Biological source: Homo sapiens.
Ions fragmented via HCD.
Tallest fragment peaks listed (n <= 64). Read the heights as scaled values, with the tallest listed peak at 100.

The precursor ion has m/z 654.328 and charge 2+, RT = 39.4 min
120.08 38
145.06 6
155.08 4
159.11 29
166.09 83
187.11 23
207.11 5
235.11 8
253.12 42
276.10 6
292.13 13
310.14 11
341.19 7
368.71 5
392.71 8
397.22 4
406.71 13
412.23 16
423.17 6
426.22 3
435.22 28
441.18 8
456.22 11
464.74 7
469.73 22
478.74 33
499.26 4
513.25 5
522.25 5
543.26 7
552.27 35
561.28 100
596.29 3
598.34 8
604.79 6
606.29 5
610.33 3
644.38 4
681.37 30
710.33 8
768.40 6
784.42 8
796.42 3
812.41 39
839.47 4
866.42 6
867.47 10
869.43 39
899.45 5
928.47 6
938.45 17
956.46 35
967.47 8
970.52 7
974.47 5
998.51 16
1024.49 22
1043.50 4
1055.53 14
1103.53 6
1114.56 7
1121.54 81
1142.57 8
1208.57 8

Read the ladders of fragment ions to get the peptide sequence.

With m/z 654.328 and charge 2+, the precursor has a neutral mass of 1306.641 Da.

y series, C-terminal residue first, counted from water plus a proton (19.018):
y1 166.09: +147.07 = F
y2 253.12: +87.03 = S
y3 310.14: +57.02 = G
y4 441.18: +131.04 = M
y? 710.33: +269.15 = a gap (residues unknown)
y? 866.42: +156.09 = R
y? 967.47: +101.05 = T
y? 1024.49: +57.02 = G
y? 1121.54: +97.05 = P
y? 1208.57: +87.03 = S
The last y ion falls 99.08 short of MH+, which corresponds to V

b ladder from the N-terminus, baseline proton = 1.007:
b2 187.11: +186.10 = possibly S + V (order not shown)
b? 598.34: +411.23 = a gap (residues unknown)
b? 867.47: +269.13 = a gap (residues unknown)
b? 998.51: +131.04 = M
b? 1055.53: +57.02 = G
b? 1142.57: +87.04 = S
The gap from the last b ion to the whole peptide (MH+, less water) is 147.07, which corresponds to F

So far the sequence reads VSPGTR(269.13 Da)MGSF, with masses in place of the unread parts.

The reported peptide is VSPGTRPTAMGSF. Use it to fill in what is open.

PTA weighs 269.138, for the gap of 269.13.
The whole peptide comes to 1306.634 Da, against 1306.641 measured.

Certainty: 0.99
Fragment ions:
- 120.08: immonium F
- 145.06: int. GS
- 155.08: int. PG
- 159.11: a2
- 166.09: y1
- 187.11: b2
- 235.11: y2-H2O
- 253.12: y2
- 276.10: int. MGS
- 292.13: y3-H2O
- 310.14: y3
- 412.23: int. PGTR
- 423.17: y4-H2O
- 441.18: y4
- 552.27: y11-H2O(2+)
- 561.28: y11(2+)
- 598.34: b6
- 604.79: y12(2+)
- 610.33: int. PGTRPT
- 710.33: y7
- 839.47: a9
- 866.42: y8
- 867.47: b9
- 967.47: y9
- 970.52: a10
- 998.51: b10
- 1024.49: y10
- 1055.53: b11
- 1103.53: y11-H2O
- 1121.54: y11
- 1142.57: b12
- 1208.57: y12